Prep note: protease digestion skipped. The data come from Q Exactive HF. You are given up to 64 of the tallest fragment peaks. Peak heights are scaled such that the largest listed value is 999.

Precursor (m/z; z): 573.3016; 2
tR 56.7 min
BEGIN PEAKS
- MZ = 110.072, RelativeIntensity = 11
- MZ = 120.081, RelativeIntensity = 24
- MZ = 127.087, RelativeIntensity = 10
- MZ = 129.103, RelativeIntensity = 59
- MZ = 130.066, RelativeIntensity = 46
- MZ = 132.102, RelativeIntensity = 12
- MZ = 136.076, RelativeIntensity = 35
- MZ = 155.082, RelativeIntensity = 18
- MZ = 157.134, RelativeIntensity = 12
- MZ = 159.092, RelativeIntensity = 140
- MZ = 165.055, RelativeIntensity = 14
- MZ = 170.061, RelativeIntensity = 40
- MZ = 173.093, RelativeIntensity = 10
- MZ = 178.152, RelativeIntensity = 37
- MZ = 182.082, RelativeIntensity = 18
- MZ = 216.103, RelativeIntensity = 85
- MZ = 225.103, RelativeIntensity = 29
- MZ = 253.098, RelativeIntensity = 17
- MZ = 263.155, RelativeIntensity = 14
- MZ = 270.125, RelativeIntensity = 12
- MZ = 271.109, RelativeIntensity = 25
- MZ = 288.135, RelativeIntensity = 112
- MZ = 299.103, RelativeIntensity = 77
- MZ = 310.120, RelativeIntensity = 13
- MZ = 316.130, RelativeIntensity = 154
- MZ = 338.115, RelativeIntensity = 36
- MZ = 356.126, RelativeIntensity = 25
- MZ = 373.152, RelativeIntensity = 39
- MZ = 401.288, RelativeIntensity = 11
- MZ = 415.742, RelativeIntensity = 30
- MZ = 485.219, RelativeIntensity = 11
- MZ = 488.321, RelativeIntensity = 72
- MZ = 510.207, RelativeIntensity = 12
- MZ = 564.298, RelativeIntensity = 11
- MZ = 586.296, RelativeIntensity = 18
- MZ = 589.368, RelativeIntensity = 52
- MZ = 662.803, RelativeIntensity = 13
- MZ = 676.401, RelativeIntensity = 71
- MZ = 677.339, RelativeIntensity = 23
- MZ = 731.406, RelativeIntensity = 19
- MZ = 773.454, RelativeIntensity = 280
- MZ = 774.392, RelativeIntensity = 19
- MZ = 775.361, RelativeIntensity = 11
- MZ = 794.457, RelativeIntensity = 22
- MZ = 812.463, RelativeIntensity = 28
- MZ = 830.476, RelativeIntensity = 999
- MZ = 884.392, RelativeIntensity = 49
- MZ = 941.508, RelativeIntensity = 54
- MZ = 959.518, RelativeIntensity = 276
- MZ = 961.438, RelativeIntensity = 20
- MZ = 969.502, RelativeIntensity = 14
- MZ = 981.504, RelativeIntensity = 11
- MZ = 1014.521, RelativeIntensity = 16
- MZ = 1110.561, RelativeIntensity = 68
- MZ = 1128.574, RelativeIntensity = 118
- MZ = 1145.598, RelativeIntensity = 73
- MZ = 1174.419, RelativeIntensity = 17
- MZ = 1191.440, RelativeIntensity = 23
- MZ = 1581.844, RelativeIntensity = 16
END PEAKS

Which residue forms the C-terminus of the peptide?
Leucine or isoleucine, symbol L/I.

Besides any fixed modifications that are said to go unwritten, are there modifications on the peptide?
The answer is no.

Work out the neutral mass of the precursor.
Result 1144.589 Da; calc: (m/z − 1.00728) × 2.

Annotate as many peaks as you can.
132.102 y1 +L | 401.288 y3 +RI | 488.321 y4 +S | 589.368 y5 +T | 676.401 y6 +S | 773.454 y7 +P | 830.476 y8 +G | 415.742 y8^2 | 959.518 y9 +E | 316.130 b2 +WE | 373.152 b3 +G | 812.463 y8-H2O | 941.508 y9-H2O | 884.392 b8-NH3 | 288.135 a2 | 564.298 p-H2O^2 | 1145.598 p | 127.087 internal-GP-CO | 155.082 internal-GP | 159.092 W immonium

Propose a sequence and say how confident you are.
WEGPSTSRIL (secure)

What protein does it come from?
MAGE-like protein 2 (MAGEL2, Q9UJ55), residues 946 to 955.

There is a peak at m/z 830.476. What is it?
m/z 830.476 is due to y8, that is, the last 8 residues (GPSTSRIL), charge 1+.